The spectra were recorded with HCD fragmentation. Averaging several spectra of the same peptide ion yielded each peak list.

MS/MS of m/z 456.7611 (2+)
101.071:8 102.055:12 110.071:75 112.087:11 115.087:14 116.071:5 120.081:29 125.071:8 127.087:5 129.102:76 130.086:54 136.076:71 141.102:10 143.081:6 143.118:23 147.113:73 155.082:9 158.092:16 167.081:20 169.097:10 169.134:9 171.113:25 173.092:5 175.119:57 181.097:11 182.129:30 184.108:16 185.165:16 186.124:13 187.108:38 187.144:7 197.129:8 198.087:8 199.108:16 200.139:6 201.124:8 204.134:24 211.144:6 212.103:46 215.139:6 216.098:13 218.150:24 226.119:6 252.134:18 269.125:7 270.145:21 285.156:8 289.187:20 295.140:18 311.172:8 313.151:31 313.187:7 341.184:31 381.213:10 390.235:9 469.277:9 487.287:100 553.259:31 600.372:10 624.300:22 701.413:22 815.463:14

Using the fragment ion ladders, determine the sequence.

The 2+ precursor ion, m/z 456.7611, has neutral mass 911.508 Da.

y ions in order from the C-terminus, measured from water plus a proton (19.018):
y1 147.113: +128.095 = K
y2 218.150: +71.037 = A
y3 289.187: +71.037 = A
y4 390.235: +101.048 = T
y5 487.287: +97.052 = P
y6 600.372: +113.085 = L/I
y7 701.413: +101.041 = T
y8 815.463: +114.050 = N
From the last y ion to the whole peptide (MH+): 97.05 = P

The b series goes from the N-terminus, and its starting value is a proton (1.007):
b2 212.103: +211.096 = possibly N + P (order not shown)
b3 313.151: +101.048 = T

Peptide: PNTIPTAAK | calculated mass: 911.508 Da. The steps do not tell L from I, so the letters chosen there are not shown by the ladders.

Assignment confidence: almost certain
Peak assignments: 129.102 (y1-H2O); 130.086 (y1-NH3); 147.113 (y1); 184.108 (a2); 187.108 (y4-NH3++); 200.139 (y2-H2O); 201.124 (y2-NH3); 212.103 (b2); 218.150 (y2); 252.134 (internal PTA-H2O); 270.145 (internal PTA); 285.156 (a3); 289.187 (y3); 295.140 (b3-H2O); 313.151 (b3); 341.184 (internal PTAA); 390.235 (y4); 469.277 (y5-H2O); 487.287 (y5); 600.372 (y6); 701.413 (y7); 815.463 (y8)